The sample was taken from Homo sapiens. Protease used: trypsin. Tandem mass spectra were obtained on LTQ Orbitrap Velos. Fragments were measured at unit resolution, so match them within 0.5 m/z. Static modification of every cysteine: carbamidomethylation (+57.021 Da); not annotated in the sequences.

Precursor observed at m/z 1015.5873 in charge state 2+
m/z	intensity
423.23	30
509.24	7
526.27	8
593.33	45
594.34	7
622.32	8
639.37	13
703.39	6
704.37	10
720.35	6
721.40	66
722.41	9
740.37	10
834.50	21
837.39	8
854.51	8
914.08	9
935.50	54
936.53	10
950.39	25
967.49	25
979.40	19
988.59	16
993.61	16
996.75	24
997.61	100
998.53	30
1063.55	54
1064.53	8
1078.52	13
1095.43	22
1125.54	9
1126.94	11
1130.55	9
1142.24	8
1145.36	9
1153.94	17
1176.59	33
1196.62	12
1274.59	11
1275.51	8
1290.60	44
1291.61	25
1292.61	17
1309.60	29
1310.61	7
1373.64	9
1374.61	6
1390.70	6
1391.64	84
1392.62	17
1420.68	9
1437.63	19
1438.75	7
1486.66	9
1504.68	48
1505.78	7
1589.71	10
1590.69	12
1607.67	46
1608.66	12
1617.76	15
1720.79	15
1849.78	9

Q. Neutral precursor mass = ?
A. Taking the proton mass 1.00728 off the m/z and then multiplying by 2 gives 2029.160 Da.

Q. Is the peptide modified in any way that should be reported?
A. Yes. To be listed: a heavy SILAC label on R18.

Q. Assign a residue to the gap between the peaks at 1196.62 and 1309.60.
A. The observed gap, 112.98, agrees with the residue mass of leucine or isoleucine (L/I), 113.08.

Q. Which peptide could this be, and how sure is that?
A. GQNLLLTNLQTIQGILER[Label:13C(6)]
ID confidence: firm, 99%

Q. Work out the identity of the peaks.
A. 423.23 y3 | 593.33 y5 | 721.40 y6 | 834.50 y7 | 935.50 y8 | 1063.55 y9 | 1176.59 y10 | 1290.60 y11 | 1391.64 y12 | 1504.68 y13 | 1617.76 y14 | 526.27 b5 | 639.37 b6 | 740.37 b7 | 854.51 b8 | 967.49 b9 | 1095.43 b10 | 1196.62 b11 | 1309.60 b12 | 1437.63 b13 | 1607.67 b15 | 1720.79 b16 | 1849.78 b17 | 703.39 y6-18 | 704.37 y6-17 | 1373.64 y12-18 | 914.08 y16-18(2+) | 509.24 b5-17 | 622.32 b6-17 | 837.39 b8-17 | 950.39 b9-17 | 1078.52 b10-17 | 1420.68 b13-17 | 1589.71 b15-18 | 1590.69 b15-17 | 594.34 y5+i | 936.53 y8+i | 1064.53 y9+i | 1310.61 b12+i | 1392.62 y12+i | 1438.75 b13+i | 1505.78 y13+i | 1608.66 b15+i

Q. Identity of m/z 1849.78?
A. It is b17 at m/z 1849.78: the first 17 residues (GQNLLLTNLQTIQGILE), charge 1+.

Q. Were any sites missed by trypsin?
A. None present.

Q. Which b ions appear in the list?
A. b5, b6, b7, b8, b9, b10, b11, b12, b13, b15, b16 and b17.